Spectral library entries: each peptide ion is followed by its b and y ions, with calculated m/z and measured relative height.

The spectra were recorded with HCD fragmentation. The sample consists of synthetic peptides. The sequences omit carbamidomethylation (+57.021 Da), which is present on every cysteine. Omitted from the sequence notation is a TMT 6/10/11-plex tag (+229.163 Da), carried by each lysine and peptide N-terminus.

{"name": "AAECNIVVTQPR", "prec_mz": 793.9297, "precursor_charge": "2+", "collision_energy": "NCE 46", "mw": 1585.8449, "peakList": {"175.12": [36, "y1"], "272.17": [31, "y2"], "301.21": [46, "b1"], "372.24": [31, "b2"], "400.23": [6, "y3"], "501.29": [47, "b3"], "600.35": [7, "y5"], "661.32": [33, "b4"], "699.41": [6, "y6"], "775.36": [100, "b5"], "812.50": [3, "y7"], "888.44": [31, "b6"], "926.54": [4, "y8"], "987.51": [10, "b7"], "1086.58": [8, "b8"], "1215.61": [3, "y10"], "1286.65": [4, "y11"]}}

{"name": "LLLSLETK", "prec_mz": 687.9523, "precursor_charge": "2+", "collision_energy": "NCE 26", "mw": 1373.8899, "peakList": {"343.25": [72, "b1"], "376.28": [32, "y1"], "456.34": [82, "b2"], "477.32": [47, "y2"], "569.42": [85, "b3"], "606.37": [51, "y3"], "656.45": [40, "b4"], "719.45": [32, "y4"], "769.54": [28, "b5"], "806.48": [100, "y5"], "898.58": [37, "b6"], "919.57": [67, "y6"], "999.63": [18, "b7"], "1032.65": [61, "y7"]}}

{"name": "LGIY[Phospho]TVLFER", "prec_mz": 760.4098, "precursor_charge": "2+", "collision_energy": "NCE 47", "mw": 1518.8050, "peakList": {"175.12": [100, "y1"], "304.16": [16, "y2"], "343.25": [39, "b1"], "400.28": [52, "b2"], "451.23": [18, "y3"], "513.36": [50, "b3"], "564.31": [13, "y4"], "663.38": [8, "y5"], "756.39": [22, "b4"], "764.43": [4, "y6"], "857.44": [18, "b5"], "956.51": [6, "b6"], "1007.46": [3, "y7"], "1069.59": [2, "b7"], "1120.54": [1, "y8"], "1177.57": [3, "y9"]}}

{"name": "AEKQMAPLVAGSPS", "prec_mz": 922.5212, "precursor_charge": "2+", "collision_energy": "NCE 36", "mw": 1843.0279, "peakList": {"203.10": [86, "y2"], "290.13": [9, "y3"], "301.21": [4, "b1"], "418.19": [1, "y5"], "430.25": [5, "b2"], "607.85": [33, "b7 2+"], "664.39": [100, "b8 2+"], "713.93": [47, "b9 2+"], "727.40": [1, "y8"], "749.45": [22, "b10 2+"], "777.96": [18, "b11 2+"], "787.51": [4, "b3"], "821.47": [7, "b12 2+"], "915.57": [7, "b4"], "1046.61": [10, "b5"], "1117.64": [15, "b6"], "1327.78": [2, "b8"]}}

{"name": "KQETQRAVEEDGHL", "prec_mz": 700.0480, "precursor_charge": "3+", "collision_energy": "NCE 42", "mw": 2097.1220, "peakList": {"269.16": [40, "y2"], "294.22": [3, "b1 2+"], "326.18": [13, "y3"], "358.25": [4, "b2 2+"], "422.77": [9, "b3 2+"], "441.21": [4, "y4"], "473.29": [9, "b4 2+"], "537.32": [10, "b5 2+"], "570.25": [3, "y5"], "587.43": [12, "b1"], "615.37": [18, "b6 2+"], "650.89": [8, "b7 2+"], "700.42": [7, "b8 2+"], "715.49": [3, "b2"], "764.95": [22, "b9 2+"], "829.47": [20, "b10 2+"], "844.53": [7, "b3"], "886.98": [100, "b11 2+"], "915.49": [51, "b12 2+"], "1073.64": [5, "b5"]}}

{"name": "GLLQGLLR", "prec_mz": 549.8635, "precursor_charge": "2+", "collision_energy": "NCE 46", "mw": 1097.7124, "peakList": {"175.12": [100, "y1"], "287.19": [32, "b1"], "288.20": [10, "y2"], "400.28": [71, "b2"], "401.29": [11, "y3"], "458.31": [12, "y4"], "513.36": [62, "b3"], "586.37": [8, "y5"], "641.42": [45, "b4"], "698.44": [85, "b5"], "699.45": [36, "y6"], "811.52": [11, "b6"], "812.54": [8, "y7"]}}

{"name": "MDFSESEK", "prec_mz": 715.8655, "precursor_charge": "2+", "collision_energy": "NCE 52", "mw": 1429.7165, "peakList": {"361.21": [34, "b1"], "376.28": [23, "y1"], "476.24": [100, "b2"], "505.32": [5, "y2"], "592.35": [5, "y3"], "623.31": [10, "b3"], "710.34": [7, "b4"], "721.39": [1, "y4"], "808.42": [2, "y5"], "839.38": [4, "b5"]}}

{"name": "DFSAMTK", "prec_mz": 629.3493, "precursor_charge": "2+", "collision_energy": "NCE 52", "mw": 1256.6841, "peakList": {"345.20": [100, "b1"], "376.28": [21, "y1"], "477.32": [13, "y2"], "492.27": [27, "b2"], "579.30": [49, "b3"], "608.36": [5, "y3"], "650.33": [21, "b4"], "679.40": [4, "y4"], "766.43": [2, "y5"], "781.38": [4, "b5"], "913.50": [1, "y6"]}}